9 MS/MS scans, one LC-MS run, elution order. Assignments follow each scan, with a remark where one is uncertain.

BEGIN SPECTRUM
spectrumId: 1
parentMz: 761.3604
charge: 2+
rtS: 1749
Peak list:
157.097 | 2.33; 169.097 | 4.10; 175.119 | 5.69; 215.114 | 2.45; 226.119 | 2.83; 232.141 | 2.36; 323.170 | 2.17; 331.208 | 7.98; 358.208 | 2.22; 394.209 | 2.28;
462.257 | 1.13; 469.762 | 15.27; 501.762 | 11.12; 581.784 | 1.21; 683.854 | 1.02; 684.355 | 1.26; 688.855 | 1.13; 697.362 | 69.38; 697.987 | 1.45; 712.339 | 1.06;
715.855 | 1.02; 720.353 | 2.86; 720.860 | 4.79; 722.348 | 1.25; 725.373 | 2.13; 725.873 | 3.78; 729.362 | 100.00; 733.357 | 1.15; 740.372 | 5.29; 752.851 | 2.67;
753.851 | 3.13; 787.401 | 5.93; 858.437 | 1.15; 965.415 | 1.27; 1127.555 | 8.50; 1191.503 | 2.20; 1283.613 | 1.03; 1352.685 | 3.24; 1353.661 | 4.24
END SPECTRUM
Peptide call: no confident match
Observed mass: 1520.706 Da

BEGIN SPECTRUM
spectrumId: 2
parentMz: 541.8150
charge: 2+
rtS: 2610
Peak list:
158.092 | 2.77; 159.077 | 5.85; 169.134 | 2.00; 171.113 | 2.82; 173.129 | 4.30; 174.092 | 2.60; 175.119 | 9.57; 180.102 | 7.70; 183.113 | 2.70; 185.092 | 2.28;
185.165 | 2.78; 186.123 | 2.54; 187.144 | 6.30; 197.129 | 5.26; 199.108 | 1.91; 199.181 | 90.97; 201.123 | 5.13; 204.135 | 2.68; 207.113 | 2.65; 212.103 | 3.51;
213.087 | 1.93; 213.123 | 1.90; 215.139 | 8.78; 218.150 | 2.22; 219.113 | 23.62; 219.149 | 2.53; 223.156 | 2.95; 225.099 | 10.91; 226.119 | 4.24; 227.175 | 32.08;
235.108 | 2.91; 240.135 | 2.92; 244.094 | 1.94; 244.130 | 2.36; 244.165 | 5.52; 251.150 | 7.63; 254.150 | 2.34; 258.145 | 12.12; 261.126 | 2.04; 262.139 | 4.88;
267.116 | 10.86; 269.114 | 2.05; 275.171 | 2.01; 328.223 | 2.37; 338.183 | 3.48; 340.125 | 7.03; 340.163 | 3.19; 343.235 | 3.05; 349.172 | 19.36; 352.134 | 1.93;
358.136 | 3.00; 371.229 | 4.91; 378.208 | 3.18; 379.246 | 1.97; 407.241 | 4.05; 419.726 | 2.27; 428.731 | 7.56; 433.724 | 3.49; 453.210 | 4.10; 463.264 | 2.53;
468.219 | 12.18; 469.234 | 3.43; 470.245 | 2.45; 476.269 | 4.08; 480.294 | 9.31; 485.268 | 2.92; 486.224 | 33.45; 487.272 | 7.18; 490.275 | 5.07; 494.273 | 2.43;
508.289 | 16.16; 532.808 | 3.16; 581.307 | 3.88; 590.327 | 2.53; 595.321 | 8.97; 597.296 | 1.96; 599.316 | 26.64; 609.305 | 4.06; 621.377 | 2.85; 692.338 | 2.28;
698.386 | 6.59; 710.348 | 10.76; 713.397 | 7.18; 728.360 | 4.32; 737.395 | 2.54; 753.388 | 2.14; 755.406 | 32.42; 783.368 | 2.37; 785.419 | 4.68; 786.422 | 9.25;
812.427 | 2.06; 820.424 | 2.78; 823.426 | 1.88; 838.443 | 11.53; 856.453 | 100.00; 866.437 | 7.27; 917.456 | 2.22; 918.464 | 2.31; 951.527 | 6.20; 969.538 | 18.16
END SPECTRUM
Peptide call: ILKEIHDSK
Assignment confidence: strong
Alternative assignments: ILKEIHSDK - very weak
Error: +2.1 ppm
Observed mass: 1081.615 Da
Annotated peaks (first sequence): {"y3": 349.17, "y5": 599.32, "y6": 728.36, "y7": 856.45, "y7(2+)": 428.73, "y8": 969.54, "y8(2+)": 485.27, "b2": 227.18, "y4-18": 468.22, "y4-17(2+)": 235.11, "y5-18": 581.31, "y6-18": 710.35, "y7-18": 838.44, "y7-18(2+)": 419.73, "y8-18": 951.53, "y8-18(2+)": 476.27, "a2": 199.18, "p-18(2+)": 532.81, "IH-28 internal": 223.16, "KE-18 internal": 240.14, "IH internal": 251.15, "KE internal": 258.15, "HDS internal": 340.13, "LKE internal": 371.23, "IHDS internal": 453.21, "KEIH internal": 508.29}

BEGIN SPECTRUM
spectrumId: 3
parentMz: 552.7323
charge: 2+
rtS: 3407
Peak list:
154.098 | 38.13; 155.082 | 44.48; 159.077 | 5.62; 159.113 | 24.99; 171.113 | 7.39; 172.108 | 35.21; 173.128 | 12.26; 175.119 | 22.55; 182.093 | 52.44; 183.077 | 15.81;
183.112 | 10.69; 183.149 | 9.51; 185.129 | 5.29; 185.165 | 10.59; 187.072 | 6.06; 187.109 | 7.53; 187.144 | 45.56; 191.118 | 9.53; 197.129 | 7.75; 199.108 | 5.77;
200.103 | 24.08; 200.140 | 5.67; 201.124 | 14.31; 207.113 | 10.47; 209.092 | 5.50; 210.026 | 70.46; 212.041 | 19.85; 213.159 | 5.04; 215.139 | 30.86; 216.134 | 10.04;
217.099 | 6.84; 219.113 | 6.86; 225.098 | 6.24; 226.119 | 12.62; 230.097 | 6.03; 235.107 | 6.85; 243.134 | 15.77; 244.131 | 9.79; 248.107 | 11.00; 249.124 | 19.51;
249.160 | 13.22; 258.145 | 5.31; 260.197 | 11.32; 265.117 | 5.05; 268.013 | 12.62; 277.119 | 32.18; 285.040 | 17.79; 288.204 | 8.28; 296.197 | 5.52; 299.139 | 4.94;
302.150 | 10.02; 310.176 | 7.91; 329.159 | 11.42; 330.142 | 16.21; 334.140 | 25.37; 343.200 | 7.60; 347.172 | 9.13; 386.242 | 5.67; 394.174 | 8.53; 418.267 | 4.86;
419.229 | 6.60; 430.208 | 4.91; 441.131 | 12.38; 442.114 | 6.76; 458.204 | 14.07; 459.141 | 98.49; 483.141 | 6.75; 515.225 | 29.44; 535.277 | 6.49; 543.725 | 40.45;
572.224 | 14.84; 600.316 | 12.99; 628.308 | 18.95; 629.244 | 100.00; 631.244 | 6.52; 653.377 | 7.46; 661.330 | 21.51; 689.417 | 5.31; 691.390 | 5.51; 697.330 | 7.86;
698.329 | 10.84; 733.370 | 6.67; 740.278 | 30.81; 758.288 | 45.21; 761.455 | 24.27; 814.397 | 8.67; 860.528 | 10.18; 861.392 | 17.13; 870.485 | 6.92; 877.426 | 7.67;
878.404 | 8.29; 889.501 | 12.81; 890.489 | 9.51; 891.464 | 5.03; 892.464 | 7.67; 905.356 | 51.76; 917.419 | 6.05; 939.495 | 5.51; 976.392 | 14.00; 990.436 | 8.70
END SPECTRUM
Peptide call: none found
Observed mass: 1103.450 Da

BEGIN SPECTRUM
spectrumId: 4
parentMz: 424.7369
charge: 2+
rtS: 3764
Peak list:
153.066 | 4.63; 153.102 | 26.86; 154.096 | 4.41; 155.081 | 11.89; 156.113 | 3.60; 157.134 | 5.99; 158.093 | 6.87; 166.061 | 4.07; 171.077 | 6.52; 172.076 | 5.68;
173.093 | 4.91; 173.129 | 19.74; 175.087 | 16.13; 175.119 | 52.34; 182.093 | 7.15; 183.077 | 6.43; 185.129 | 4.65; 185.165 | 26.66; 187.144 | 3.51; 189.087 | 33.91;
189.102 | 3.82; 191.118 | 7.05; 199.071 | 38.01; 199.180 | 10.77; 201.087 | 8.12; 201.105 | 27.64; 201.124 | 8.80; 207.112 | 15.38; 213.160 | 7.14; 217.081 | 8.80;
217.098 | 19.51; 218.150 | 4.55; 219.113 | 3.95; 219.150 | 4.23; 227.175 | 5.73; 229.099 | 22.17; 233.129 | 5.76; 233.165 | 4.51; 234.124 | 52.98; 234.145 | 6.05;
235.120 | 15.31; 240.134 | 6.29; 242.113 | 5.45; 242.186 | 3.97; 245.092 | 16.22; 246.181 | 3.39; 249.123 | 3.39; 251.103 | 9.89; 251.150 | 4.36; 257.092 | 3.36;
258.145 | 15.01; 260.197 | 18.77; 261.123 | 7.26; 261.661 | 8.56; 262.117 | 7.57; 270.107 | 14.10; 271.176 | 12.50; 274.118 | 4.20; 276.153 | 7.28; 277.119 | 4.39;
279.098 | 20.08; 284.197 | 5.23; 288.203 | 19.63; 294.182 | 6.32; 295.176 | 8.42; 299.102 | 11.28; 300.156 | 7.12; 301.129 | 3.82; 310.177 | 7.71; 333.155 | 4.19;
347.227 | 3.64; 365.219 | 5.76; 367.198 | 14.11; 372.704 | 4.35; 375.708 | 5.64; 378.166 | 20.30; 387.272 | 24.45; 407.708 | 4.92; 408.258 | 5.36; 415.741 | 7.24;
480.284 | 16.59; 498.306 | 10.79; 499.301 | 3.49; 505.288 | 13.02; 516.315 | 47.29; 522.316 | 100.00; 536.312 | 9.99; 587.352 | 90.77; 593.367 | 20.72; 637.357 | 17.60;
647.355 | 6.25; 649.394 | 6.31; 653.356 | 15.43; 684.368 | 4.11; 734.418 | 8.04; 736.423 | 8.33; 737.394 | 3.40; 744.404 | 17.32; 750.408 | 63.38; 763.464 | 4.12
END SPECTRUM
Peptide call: NFAEVLR
Assignment confidence: strong
Error: +4.8 ppm
Observed mass: 847.459 Da
Annotated peaks: {"y1": 175.12, "y2": 288.20, "y3": 387.27, "y4": 516.32, "y5": 587.35, "y5(2+)": 294.18, "y6": 734.42, "b2": 262.12, "b3": 333.16, "y1-17": 158.09, "y2-17": 271.18, "y4-18": 498.31, "b2-17": 245.09, "a2": 234.12, "AEV internal": 300.16}

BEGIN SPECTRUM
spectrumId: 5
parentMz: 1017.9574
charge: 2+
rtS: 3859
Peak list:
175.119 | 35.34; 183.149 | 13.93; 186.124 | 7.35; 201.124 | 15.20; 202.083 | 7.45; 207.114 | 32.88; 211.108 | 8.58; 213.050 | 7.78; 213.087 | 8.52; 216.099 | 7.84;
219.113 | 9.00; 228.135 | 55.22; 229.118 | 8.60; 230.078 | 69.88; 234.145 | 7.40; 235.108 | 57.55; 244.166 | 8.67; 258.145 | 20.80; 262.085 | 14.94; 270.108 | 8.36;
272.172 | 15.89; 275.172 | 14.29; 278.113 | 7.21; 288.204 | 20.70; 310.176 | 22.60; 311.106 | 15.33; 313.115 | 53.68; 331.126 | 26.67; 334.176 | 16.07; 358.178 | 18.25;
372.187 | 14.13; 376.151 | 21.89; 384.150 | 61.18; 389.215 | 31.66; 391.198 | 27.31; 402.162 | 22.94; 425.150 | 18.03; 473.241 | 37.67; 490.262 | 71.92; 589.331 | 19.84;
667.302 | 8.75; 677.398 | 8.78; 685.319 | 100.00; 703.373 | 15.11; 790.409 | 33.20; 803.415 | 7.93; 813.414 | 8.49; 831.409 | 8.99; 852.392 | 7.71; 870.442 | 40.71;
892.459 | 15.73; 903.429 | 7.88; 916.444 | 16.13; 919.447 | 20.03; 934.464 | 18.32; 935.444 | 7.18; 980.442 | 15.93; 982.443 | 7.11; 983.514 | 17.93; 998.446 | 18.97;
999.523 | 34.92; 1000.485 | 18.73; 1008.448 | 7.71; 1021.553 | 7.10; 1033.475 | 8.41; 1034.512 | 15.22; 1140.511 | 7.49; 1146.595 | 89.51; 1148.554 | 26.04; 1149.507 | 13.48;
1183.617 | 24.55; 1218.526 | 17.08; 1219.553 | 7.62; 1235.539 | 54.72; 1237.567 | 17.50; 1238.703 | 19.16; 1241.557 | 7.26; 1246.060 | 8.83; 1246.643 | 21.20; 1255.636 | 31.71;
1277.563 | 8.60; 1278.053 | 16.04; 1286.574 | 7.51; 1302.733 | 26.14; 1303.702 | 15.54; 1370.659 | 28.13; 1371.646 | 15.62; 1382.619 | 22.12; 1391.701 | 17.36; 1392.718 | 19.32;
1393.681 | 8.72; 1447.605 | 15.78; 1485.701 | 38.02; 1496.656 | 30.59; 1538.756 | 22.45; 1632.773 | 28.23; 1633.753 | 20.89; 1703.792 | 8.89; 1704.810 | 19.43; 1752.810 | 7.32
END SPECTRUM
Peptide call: unassigned
Observed mass: 2033.900 Da

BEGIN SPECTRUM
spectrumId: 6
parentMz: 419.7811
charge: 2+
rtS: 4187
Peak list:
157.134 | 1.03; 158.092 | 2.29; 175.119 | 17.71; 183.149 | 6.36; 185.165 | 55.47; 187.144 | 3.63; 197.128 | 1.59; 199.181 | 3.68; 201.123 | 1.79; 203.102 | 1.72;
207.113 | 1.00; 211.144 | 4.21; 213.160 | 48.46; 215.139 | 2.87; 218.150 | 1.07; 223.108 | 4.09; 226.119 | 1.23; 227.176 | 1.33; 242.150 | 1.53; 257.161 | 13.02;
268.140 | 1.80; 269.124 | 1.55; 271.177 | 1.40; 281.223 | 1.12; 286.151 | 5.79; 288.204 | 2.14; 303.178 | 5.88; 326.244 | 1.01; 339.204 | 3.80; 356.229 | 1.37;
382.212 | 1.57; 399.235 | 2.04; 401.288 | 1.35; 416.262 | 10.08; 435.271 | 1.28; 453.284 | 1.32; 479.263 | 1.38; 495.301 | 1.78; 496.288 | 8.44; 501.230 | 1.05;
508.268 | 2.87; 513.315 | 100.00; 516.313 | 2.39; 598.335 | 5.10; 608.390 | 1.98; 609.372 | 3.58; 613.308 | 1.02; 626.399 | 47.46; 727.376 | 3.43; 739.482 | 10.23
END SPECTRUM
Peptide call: VLILPQR
Assignment confidence: very weak
Alternative assignments: VLILQPR - very weak
Observed mass: 837.548 Da
Annotated peaks (first sequence): {"y1": 175.12, "y2": 303.18, "y4": 513.32, "y4(2+)": 257.16, "y5": 626.40, "y6": 739.48, "b2": 213.16, "b3": 326.24, "y1-17": 158.09, "y2-17": 286.15, "y4-18": 495.30, "y4-17": 496.29, "y5-17": 609.37, "a2": 185.17, "LP-28 internal": 183.15, "LI-28 internal": 199.18, "LP internal": 211.14, "PQ internal": 226.12, "LI internal": 227.18, "LPQ internal": 339.20}

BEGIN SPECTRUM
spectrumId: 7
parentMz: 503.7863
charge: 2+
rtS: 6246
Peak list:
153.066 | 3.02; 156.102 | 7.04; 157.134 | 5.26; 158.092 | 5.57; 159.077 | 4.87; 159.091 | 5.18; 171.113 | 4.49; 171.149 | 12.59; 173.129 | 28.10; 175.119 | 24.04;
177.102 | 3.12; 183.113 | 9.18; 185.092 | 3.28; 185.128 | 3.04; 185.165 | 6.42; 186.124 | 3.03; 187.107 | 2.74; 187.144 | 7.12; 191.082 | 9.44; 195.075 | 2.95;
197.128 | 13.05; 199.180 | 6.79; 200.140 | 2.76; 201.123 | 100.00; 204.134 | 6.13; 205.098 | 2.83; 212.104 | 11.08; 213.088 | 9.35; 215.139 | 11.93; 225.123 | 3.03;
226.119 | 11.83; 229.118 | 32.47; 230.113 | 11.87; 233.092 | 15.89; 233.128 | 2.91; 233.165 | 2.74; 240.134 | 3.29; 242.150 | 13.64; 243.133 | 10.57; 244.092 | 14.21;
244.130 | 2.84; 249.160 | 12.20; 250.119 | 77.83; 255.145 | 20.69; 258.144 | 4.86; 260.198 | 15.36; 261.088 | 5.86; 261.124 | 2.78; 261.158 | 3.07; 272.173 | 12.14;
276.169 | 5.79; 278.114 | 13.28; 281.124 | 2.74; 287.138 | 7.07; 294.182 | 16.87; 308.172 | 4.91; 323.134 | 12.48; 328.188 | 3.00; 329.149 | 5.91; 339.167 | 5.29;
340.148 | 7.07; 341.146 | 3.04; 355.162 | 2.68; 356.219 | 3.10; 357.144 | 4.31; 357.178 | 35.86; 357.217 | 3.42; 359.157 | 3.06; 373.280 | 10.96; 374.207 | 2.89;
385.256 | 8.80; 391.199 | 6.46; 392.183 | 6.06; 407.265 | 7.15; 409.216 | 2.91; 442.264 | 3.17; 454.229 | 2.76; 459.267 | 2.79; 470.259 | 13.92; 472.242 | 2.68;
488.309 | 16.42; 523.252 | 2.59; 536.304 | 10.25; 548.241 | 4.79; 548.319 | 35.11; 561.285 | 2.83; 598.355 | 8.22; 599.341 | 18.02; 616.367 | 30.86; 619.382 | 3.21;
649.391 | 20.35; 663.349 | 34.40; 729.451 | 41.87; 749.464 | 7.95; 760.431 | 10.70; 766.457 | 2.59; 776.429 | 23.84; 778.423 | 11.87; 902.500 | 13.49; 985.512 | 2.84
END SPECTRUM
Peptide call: NYIQDLLK
Assignment confidence: strong
Error: +8.5 ppm
Observed mass: 1005.558 Da
Annotated peaks: {"y2": 260.20, "y3": 373.28, "y4": 488.31, "y5": 616.37, "y6": 729.45, "b2": 278.11, "b3": 391.20, "y5-18": 598.36, "y5-17": 599.34, "b2-17": 261.09, "a2": 250.12, "IQD internal": 357.18, "IQDL internal": 470.26}

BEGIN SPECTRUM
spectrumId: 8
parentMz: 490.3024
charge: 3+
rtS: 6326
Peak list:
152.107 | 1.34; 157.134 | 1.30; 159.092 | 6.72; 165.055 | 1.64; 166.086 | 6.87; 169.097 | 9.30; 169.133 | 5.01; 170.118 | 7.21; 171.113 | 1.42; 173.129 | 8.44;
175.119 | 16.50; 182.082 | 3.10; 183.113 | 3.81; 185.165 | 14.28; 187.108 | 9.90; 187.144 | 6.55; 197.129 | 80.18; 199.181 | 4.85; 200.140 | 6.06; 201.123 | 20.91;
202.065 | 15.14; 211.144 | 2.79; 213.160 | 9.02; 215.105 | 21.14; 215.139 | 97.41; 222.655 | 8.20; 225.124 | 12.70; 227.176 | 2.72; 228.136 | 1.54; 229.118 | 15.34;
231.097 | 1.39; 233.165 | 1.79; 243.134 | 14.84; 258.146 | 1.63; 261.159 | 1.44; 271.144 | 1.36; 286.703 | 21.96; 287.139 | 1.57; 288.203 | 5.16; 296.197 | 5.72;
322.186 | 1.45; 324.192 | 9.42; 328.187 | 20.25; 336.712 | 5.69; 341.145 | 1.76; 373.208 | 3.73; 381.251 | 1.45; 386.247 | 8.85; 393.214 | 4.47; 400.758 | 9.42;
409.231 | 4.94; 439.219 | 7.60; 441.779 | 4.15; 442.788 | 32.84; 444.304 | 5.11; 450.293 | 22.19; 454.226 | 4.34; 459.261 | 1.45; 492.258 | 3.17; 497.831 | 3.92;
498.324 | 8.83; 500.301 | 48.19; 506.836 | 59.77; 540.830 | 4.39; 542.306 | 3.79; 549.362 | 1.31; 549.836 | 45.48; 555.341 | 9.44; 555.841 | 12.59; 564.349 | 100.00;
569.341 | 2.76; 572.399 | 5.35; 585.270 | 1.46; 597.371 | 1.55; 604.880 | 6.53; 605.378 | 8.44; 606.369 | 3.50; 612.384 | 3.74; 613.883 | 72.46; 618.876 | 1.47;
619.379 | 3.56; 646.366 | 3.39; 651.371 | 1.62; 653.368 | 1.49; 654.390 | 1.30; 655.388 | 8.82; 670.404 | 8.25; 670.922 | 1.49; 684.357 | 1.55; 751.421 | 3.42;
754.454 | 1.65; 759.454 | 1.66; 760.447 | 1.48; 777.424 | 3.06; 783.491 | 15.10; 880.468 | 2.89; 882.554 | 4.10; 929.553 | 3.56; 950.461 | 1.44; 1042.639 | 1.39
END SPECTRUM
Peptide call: EIVDLVLDRIRK
Assignment confidence: very strong
Error: +5.5 ppm
Observed mass: 1467.885 Da
Annotated peaks: {"y4": 572.40, "y4(2+)": 286.70, "y6(2+)": 400.76, "y7(2+)": 450.29, "y8(2+)": 506.84, "y9(2+)": 564.35, "y10(2+)": 613.88, "b2": 243.13, "y3-17(2+)": 200.14, "y5-17": 670.40, "y6-17": 783.49, "y7-17": 882.55, "y7-17(2+)": 441.78, "y8-18(2+)": 497.83, "y8-17(2+)": 498.32, "y9-18(2+)": 555.34, "y9-17(2+)": 555.84, "y10-18(2+)": 604.88, "b2-18": 225.12, "b3-18": 324.19, "b4-18": 439.22, "b6-18": 651.37, "a2": 215.14, "IV-28 internal": 185.17, "VD-28 internal": 187.11, "DL-28 internal": 201.12, "IV internal": 213.16, "VD internal": 215.11, "DL internal": 229.12, "IVD internal": 328.19, "y10-18(2+)+i": 605.38}

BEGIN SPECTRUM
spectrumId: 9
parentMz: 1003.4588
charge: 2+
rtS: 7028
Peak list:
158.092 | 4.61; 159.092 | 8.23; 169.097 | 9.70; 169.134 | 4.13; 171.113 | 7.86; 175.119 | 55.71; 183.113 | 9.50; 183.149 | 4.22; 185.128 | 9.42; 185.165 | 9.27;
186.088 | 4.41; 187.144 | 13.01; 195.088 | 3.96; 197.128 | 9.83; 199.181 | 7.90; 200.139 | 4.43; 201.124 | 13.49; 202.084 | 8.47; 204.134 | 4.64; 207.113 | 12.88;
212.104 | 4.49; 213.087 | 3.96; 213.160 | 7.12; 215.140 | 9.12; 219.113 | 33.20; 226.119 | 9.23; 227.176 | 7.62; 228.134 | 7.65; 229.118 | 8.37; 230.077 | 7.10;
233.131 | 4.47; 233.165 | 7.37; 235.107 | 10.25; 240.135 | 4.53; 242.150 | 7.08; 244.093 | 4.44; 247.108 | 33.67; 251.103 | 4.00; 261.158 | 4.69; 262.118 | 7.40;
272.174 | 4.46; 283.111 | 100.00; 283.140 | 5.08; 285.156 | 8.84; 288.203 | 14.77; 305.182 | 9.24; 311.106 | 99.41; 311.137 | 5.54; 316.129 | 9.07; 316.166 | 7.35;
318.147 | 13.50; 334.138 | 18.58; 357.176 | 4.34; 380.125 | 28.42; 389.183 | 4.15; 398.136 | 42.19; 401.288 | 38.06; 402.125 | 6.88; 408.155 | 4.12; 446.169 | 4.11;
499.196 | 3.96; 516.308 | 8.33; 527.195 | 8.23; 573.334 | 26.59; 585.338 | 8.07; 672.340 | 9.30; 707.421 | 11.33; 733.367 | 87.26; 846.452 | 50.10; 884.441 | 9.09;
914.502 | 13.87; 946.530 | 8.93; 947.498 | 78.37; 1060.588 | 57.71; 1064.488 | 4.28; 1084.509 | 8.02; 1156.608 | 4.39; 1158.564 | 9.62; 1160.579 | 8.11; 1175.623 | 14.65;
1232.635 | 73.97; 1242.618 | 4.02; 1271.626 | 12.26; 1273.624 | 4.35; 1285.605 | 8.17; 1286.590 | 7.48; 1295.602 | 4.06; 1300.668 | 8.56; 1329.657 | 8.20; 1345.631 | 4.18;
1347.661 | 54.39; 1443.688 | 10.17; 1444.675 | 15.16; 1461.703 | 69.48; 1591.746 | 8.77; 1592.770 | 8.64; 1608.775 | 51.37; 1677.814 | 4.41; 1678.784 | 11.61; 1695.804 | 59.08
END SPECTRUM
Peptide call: no reliable match
Observed mass: 2004.903 Da

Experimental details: The protease used was trypsin. The instrument used was Q Exactive.